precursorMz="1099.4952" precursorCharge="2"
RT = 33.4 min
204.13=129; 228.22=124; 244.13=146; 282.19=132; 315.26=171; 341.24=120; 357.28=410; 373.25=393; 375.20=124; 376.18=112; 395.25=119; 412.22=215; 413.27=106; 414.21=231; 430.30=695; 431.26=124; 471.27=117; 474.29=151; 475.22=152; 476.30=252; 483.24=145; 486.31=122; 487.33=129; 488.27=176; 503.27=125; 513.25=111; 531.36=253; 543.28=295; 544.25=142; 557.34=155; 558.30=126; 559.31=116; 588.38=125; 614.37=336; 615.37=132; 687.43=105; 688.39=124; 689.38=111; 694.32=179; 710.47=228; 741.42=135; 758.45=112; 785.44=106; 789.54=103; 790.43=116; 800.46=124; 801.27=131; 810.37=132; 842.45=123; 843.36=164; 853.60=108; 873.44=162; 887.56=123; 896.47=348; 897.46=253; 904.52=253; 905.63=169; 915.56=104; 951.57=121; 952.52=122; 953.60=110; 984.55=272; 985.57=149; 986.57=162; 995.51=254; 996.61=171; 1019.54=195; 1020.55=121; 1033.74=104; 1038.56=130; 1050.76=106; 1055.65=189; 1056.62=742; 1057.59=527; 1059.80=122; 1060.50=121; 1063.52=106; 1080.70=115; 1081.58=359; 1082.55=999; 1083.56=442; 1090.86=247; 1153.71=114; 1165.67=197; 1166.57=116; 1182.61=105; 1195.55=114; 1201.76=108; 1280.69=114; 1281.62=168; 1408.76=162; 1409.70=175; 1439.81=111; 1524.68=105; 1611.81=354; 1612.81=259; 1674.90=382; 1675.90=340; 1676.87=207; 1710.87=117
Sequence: INEMVSDEN(+0.98)GLVSDYTPEGK
Assignment confidence: 95%
Alternatives: none
PTMs: deamidation on N9
Calculated mass: 2196.9733 Da
Mass error: +1.2 ppm
Intensity explained: 27%
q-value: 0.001
Neutral mass: 2196.976 Da
Stretches of unproven order: I1-N2, G10-L11, S13-D14, P17-E18, G19-K20
Ions assigned:
mz,ion
204.13,y2
228.22,b2
315.26,y3-H2O
357.28,b3
430.30,y4
431.26,y4 isotope
471.27,b4-NH3
488.27,b4
531.36,y5
694.32,y6
789.54,b7
896.47,y8
897.46,y8 isotope
995.51,y9
996.61,y9 isotope
1090.86,parent-H2O^2
1165.67,y11
1166.57,y11 isotope
1280.69,y12
1409.70,y13
1524.68,y14
1611.81,y15
1612.81,y15 isotope
1710.87,y16

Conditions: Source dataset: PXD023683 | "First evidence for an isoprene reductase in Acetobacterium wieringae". Recorded for this sample: organism: enrichment culture (Acetobacterium wieringae and Comamonas sp.); material: cells; medium: H2/bicarbonate minimal medium; treatment: no isoprene; time: 10 days. Enzyme used for proteolysis: trypsin. The instrument was Orbitrap Fusion Lumos, and the fragmentation method was HCD. Fragment masses are of low resolution, good to about 0.5 m/z.